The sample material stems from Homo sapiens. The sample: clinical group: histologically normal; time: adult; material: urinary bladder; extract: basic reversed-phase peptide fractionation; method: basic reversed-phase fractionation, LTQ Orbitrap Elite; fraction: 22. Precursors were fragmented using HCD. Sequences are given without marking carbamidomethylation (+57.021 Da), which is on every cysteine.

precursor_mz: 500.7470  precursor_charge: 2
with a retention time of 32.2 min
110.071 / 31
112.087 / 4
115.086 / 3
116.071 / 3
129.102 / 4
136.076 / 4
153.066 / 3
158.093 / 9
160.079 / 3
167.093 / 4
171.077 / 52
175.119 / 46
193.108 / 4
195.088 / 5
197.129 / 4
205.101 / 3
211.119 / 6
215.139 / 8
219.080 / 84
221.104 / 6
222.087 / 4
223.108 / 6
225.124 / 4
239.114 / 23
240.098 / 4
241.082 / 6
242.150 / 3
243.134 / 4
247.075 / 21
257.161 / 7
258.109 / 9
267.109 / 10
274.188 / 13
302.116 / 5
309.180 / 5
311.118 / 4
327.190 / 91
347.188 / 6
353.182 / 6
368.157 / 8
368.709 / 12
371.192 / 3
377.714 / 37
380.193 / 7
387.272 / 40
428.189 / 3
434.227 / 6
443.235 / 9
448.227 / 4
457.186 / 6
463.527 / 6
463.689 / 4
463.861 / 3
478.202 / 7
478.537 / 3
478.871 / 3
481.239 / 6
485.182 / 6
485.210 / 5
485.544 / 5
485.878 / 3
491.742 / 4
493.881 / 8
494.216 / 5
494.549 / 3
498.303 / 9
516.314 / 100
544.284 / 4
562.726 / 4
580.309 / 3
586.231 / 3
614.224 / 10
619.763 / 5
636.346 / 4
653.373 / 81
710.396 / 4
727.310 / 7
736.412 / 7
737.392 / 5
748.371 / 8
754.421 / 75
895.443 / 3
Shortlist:
* DMTHELVR, 0.99
Formula: C41H69N13O14S; Calculated monoisotopic mass: 999.4808 Da; Mass error: -1.3 ppm; From protein: Tensin-1 (TNS1, Q9HBL0); Protein positions: 1622-1629; Protein's organism: Homo sapiens; Measured neutral mass: 999.479 Da
Peak assignments: imm(H) (110.071), imm(R-NH3) (112.087), y(1)-NH3 (158.093), y(1) (175.119), int. TH-CO (211.119), int. EL-CO (215.139), a(2) (219.080), int. TH-H2O (221.104), int. EL-H2O (225.124), int. TH (239.114), int. EL (243.134), b(2) (247.075), y(2)-NH3 (257.161), int. HE (267.109), y(2) (274.188), y(5)(2+) (327.190), int. THE (368.157), y(6)-H2O(2+) (368.709), y(6)(2+) (377.714), int. HEL (380.193), y(3) (387.272), y(7)-H2O(2+) (434.227), y(7)(2+) (443.235), a(4) (457.186), int. THEL (481.239), b(4) (485.182), precursor-H2O(2+) (491.742), y(4)-H2O (498.303), y(4) (516.314), a(5) (586.231), b(5) (614.224), y(5)-NH3 (636.346), y(5) (653.373), b(6) (727.310), y(6)-H2O (736.412), y(6)-NH3 (737.392), y(6) (754.421)